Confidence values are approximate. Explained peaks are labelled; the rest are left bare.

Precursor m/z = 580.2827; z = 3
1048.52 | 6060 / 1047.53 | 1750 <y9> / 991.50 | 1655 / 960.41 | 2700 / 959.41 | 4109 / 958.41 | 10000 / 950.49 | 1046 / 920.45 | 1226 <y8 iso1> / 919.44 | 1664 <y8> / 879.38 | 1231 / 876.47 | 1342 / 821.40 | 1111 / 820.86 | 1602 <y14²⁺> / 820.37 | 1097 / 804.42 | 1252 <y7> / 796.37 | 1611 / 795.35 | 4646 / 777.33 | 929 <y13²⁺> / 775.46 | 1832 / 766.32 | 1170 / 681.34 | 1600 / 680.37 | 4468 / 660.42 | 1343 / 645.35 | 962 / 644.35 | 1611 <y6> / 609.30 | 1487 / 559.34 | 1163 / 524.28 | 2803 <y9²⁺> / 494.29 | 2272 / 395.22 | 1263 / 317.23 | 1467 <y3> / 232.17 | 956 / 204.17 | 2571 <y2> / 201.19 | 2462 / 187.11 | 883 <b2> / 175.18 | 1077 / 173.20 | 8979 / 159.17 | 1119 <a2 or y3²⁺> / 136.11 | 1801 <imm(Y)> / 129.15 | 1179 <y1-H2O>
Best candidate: VSDLNYKDC(cam)PTEIGK (confident, 99%)
Mods: carbamidomethylation on C9
Chemical formula: C74H119N19O27S
Error: +1.1 ppm
Intensity explained: 24%
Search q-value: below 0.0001
Source protein: Biotin carboxylase (Tery_2188, Q113A6)
Protein positions: 34-48
Protein's organism: Trichodesmium erythraeum
Neutral mass: 1737.826 Da
Order not fixed by the main ion series: D3-Y6, P10-E12, G14-K15

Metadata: The sample analysed here came from Trichodesmium erythraeum IMS101. Sample details: strain: IMS101. For digestion, trypsin was used. Instrument: Orbitrap Fusion. Fragment masses are of low resolution, good to about 0.5 m/z.